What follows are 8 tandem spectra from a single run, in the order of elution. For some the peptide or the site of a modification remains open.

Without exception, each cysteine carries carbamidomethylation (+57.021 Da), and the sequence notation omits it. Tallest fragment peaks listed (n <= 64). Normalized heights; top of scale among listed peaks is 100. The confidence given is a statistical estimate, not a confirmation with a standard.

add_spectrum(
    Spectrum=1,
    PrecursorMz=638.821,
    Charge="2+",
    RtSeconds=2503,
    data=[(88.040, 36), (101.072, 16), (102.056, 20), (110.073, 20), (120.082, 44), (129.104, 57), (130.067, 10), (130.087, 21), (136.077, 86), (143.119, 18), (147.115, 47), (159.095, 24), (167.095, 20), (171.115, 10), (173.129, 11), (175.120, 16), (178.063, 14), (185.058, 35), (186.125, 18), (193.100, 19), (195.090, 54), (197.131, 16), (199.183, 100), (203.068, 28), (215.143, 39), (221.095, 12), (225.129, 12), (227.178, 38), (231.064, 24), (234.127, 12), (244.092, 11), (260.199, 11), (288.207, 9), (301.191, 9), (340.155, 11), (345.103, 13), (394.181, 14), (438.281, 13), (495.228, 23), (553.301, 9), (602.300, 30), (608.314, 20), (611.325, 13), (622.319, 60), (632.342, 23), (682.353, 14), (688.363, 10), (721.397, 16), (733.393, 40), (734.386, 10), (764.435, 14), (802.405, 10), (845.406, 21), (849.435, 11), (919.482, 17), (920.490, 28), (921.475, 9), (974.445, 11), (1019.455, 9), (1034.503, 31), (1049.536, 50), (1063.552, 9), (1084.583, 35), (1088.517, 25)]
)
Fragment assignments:
| m/z | ion |
|---|---|
| 88.040 | imm(D) |
| 102.056 | a1 |
| 159.095 | imm(W) |
| 175.120 | y1 |
| 215.143 | a2 |
| 225.129 | b2-H2O |
| 288.207 | y2 |
| 340.155 | b3-H2O |
| 632.342 | y5 |
| 733.393 | y6 |
| 919.482 | y7 |
| 1034.503 | y8 |
Putative peptide: EIDWTTNELR
How sure: toss-up
Other contenders: ELDWTTNELR, long shot
The sequence fits with Ile and with Leu.

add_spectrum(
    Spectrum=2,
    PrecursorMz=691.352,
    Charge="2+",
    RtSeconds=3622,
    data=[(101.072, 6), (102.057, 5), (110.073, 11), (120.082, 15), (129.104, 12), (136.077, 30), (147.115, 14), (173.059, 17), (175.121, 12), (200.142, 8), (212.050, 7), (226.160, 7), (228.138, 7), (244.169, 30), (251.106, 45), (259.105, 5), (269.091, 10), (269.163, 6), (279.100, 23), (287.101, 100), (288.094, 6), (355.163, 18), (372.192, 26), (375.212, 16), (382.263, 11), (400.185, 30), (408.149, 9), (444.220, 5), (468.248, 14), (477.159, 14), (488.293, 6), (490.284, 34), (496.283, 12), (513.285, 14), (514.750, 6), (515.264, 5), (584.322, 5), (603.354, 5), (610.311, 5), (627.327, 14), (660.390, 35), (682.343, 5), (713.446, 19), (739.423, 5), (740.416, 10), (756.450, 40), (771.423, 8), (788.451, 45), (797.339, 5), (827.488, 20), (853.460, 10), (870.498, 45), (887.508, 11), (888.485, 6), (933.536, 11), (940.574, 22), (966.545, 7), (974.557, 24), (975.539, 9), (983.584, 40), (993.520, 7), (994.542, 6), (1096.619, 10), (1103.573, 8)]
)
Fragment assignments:
| m/z | ion |
|---|---|
| 101.072 | imm(Q) |
| 102.057 | imm(E) |
| 120.082 | imm(F) |
| 136.077 | imm(Y) |
| 175.121 | y1 |
| 251.106 | a2 |
| 279.100 | b2 |
| 372.192 | SVQG internal |
| 408.149 | b3 |
| 477.159 | b4-H2O |
| 490.284 | y4 |
| 603.354 | y5 |
| 660.390 | y6 |
| 682.343 | precursor-H2O^2 |
| 771.423 | y7-NH3 |
| 788.451 | y7 |
| 870.498 | y8-NH3 |
| 887.508 | y8 |
| 974.557 | y9 |
| 1103.573 | y10 |
Putative peptide: DYESVQGLPAFR
How sure: near certain
Other contenders: none close
Calculated mass: 1380.6674 Da
Protein: Lysosome membrane protein 2 (SCARB2, Q14108)
Cleavage: one end was not made by the enzyme
Order not shown by the fragments: D1-Y2, P9-F11

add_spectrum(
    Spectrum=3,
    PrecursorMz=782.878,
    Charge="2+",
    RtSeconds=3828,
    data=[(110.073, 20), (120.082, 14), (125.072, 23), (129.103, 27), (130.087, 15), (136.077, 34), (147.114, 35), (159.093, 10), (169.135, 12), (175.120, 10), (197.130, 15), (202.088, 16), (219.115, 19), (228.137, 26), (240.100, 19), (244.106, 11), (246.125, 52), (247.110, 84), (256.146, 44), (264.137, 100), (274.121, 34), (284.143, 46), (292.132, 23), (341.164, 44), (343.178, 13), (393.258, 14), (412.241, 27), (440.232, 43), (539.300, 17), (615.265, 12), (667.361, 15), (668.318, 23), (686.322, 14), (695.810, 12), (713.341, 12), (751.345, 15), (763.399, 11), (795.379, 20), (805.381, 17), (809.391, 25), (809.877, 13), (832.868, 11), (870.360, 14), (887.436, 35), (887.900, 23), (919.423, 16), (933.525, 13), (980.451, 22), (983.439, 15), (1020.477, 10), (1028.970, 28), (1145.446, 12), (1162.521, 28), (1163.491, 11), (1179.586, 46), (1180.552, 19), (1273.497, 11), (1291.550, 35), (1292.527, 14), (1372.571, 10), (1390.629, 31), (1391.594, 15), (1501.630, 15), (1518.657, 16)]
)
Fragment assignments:
| m/z | ion |
|---|---|
| 120.082 | imm(F) |
| 175.120 | y1 |
| 240.100 | b2-H2O |
| 870.360 | y6 |
| 983.439 | y7 |
| 1162.521 | y9-NH3 |
| 1179.586 | y9 |
| 1390.629 | b11 |
Putative peptide: EQQPVLCEVFCR
How sure: long shot
Other contenders: none close

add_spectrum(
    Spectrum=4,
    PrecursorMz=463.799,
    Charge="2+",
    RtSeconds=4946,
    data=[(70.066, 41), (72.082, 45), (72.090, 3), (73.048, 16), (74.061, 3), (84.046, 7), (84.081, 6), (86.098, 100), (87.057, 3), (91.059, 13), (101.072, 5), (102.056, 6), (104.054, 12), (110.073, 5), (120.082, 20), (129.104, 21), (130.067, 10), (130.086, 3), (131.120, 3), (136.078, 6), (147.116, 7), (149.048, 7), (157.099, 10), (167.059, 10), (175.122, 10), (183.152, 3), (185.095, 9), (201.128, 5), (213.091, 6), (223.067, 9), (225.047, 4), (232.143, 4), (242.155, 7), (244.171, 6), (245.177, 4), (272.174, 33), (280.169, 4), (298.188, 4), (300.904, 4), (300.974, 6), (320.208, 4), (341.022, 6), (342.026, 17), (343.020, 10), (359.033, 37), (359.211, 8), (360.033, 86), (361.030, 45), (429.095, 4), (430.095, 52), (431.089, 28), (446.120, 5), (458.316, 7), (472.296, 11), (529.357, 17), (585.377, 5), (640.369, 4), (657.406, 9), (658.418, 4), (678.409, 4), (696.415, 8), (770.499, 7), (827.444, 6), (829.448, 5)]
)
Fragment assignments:
| m/z | ion |
|---|---|
| 72.082 | imm(V) |
| 84.046 | imm(Q-NH3) |
| 86.098 | imm(L/I) |
| 101.072 | imm(Q) |
| 129.104 | a2 |
| 157.099 | b2 |
| 175.122 | y1 |
| 232.143 | y2 |
| 458.316 | y4 |
| 529.357 | y5 |
| 640.369 | y6-NH3 |
| 657.406 | y6 |
| 678.409 | b7-NH3 |
| 770.499 | y7 |
Putative peptide: GVLQALLGR
How sure: toss-up
Other contenders: none close

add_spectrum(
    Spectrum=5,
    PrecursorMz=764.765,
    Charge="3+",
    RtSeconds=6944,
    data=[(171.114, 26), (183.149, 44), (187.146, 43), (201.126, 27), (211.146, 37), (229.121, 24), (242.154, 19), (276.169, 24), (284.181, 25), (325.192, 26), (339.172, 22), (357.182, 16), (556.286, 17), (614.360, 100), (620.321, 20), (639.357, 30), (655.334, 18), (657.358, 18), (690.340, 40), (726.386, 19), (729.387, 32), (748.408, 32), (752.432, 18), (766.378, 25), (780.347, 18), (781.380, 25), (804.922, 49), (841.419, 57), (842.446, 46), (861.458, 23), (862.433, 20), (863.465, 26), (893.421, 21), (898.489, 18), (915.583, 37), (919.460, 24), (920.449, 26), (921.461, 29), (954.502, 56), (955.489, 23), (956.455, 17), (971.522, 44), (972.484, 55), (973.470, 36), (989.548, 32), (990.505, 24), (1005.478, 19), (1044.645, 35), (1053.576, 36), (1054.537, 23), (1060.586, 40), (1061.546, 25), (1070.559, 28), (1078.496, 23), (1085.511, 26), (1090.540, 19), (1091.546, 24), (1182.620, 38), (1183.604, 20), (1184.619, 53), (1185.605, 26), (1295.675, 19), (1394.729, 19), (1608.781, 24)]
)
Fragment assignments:
| m/z | ion |
|---|---|
| 171.114 | b2 |
| 639.357 | b8-H2O |
| 657.358 | b8 |
| 1060.586 | y20^2 |
Putative peptide: GIGGTASLEEGPQHVTVLQLKR picked at isotope +2
How sure: long shot
Other contenders: SLGDLGPFPREVGRGAPLAPGAR picked at isotope +2, long shot
Another sequence also explains some of the peaks.

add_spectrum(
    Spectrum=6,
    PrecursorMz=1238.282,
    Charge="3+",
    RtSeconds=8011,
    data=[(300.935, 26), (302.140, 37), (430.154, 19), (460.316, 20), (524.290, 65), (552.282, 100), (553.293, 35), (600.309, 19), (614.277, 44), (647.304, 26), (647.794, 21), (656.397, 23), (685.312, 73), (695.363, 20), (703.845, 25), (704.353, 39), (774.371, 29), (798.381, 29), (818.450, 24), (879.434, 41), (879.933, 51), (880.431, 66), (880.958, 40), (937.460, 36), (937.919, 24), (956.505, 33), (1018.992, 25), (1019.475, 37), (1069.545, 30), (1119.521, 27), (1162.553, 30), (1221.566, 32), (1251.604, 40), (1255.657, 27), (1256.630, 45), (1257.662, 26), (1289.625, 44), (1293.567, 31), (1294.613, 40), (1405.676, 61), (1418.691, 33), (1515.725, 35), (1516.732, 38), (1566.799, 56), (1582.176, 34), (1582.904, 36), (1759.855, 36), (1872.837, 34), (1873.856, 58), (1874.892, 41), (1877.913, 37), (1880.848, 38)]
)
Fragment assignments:
| m/z | ion |
|---|---|
| 302.140 | b3 |
| 460.316 | y4 |
| 552.282 | b5 |
| 647.304 | b11^2 |
| 703.845 | b12^2 |
| 704.353 | b12^2 iso1 |
| 879.434 | b8 |
| 879.933 | y15^2 |
| 880.431 | y15^2 iso1 |
| 956.505 | y8 |
| 1162.553 | b10 |
| 1256.630 | y10 |
| 1515.725 | y12 |
| 1516.732 | y12 iso1 |
Putative peptide: SVDLHPTEPWMLASLYNGSVCVWNHETQ(deam)TLVK
How sure: likely
Other contenders: SVDLHPTEPWMLASLYNGSVCVWN(deam)HETQTLVK, long shot
These differ only in where the modification sits.
Protein: Coatomer subunit beta' (COPB2, P35606)

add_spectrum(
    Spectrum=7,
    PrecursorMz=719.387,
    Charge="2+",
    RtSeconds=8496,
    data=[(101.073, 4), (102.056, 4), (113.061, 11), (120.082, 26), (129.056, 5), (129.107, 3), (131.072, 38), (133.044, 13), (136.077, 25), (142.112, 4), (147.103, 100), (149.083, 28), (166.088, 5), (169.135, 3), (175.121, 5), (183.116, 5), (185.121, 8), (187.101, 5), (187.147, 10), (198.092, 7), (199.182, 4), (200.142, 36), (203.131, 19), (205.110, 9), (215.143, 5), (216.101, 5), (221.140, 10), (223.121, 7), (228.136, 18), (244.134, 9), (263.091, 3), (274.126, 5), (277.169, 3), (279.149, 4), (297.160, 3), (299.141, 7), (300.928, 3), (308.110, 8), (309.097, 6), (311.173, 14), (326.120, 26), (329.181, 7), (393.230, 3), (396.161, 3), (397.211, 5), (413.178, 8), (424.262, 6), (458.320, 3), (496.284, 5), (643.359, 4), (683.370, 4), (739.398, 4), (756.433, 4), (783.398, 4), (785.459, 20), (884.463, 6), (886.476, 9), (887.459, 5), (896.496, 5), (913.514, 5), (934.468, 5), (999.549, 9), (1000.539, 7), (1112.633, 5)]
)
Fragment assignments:
| m/z | ion |
|---|---|
| 120.082 | imm(F) |
| 133.044 | imm(C(cam)) |
| 166.088 | y1 |
| 244.134 | b2 |
| 308.110 | y2-H2O |
| 326.120 | y2 |
| 739.398 | b7 |
| 886.476 | b8 |
| 999.549 | b9 |
| 1112.633 | b10 |
Putative peptide: DKPIADVFLICF
How sure: likely
Other contenders: none close

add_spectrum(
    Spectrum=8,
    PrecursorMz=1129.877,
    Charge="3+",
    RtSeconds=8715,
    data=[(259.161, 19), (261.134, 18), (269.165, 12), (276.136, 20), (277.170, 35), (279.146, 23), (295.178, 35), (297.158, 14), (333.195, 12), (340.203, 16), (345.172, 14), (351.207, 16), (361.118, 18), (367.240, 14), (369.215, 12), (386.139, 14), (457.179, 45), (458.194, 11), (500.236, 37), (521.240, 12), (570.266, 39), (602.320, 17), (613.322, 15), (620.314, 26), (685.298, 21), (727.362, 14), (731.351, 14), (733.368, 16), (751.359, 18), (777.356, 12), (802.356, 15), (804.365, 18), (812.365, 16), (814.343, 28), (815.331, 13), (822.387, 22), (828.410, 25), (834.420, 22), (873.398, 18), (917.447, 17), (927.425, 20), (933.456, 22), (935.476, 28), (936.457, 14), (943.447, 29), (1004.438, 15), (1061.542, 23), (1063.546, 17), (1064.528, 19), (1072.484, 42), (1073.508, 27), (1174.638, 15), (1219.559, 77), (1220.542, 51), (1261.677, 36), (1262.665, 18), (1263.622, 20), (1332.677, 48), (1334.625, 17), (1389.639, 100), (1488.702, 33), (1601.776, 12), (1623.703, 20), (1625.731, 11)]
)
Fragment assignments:
| m/z | ion |
|---|---|
| 269.165 | y2 |
| 276.136 | b2 |
| 340.203 | y3 |
| 361.118 | EAC internal |
| 500.236 | y4 |
| 521.240 | b5 |
| 613.322 | y5 |
| 620.314 | b6 |
| 727.362 | y6 |
| 751.359 | b7 |
| 804.365 | b8-H2O |
| 822.387 | b8 |
| 828.410 | y7 |
| 917.447 | b9-H2O |
| 935.476 | b9 |
| 943.447 | y8 |
| 1063.546 | b10 |
| 1072.484 | y9 |
| 1219.559 | y10 |
| 1263.622 | b12 |
| 1389.639 | y12 |
| 1488.702 | y13 |
| 1623.703 | b15 |
Putative peptide: FQSSAVMALQEACEAYLVGLFEDTNLCAIH
How sure: near certain
Other contenders: none close
Calculated mass: 3386.5621 Da
Protein: Histone H3.1 (H3C1, P68431)
Cleavage: one end was not made by the enzyme
Order not shown by the fragments: F1-Q2, S3-A5, E11-A12, C13-A15, Y16-L17, G19-L20, I29-H30

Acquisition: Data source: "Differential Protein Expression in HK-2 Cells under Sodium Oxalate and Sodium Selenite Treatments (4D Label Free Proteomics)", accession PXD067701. Species: Homo sapiens. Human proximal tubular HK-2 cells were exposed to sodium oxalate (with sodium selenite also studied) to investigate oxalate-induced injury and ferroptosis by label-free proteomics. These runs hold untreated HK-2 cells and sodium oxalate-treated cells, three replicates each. Sample conditions: strain: HK-2; material: cells. Digestion enzyme: trypsin. How were the spectra acquired? On Q Exactive, using HCD.